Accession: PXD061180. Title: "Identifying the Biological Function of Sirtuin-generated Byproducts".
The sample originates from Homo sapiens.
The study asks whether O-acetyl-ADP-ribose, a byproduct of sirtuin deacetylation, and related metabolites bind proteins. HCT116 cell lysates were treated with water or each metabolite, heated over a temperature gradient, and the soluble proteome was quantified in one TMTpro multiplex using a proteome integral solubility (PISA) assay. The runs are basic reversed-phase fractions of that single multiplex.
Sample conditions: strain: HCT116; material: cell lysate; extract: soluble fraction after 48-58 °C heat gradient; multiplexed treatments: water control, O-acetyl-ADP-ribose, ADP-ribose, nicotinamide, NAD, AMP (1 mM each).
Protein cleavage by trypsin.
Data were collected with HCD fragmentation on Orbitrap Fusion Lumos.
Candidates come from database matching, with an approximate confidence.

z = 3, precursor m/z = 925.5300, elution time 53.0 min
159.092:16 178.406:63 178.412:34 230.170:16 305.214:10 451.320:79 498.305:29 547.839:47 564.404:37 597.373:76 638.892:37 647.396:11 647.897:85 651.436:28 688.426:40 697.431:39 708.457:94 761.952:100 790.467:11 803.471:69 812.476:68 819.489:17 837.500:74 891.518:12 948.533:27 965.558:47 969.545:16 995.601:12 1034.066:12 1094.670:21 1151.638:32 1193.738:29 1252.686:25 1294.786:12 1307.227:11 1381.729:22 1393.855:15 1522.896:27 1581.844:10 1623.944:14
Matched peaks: 451.320 [y1+] | 564.404 [y2+] | 651.436 [y3+] | 708.457 [y4+] | 837.500 [y5+] | 965.558 [y6+] | 1151.638 [y7+] | 1252.686 [y8+] | 1381.729 [y9+] | 1581.844 [y11+] | 995.601 [b3+] | 498.305 [b3++] | 1094.670 [b4+] | 547.839 [b4++] | 1193.738 [b5+] | 597.373 [b5++] | 1294.786 [b6+] | 647.897 [b6++] | 1393.855 [b7+] | 697.431 [b7++] | 1522.896 [b8+] | 761.952 [b8++] | 1623.944 [b9+] | 812.476 [b9++] | 969.545 [b11++] | 1034.066 [b12++] | 819.489 [y5-H2O+] | 948.533 [y6-NH3+] | 638.892 [b6-H2O++] | 688.426 [b7-H2O++] | 803.471 [b9-H2O++] | 159.092 [Imm-W] | 305.214 [intact tag]
Top hit: [+304.2071]-K[+304.2071]EEVVTVETWQEGSLK[+304.2071] - 99%
Modifications: a TMTpro tag on the N-terminus, a TMTpro tag on K1 and a TMTpro tag on K16
Matched intensity: 89%
Organism: Homo sapiens
Observed mass: 2773.568 Da
Termini: one end was not made by the enzyme
Stretches of unproven order: K1-E3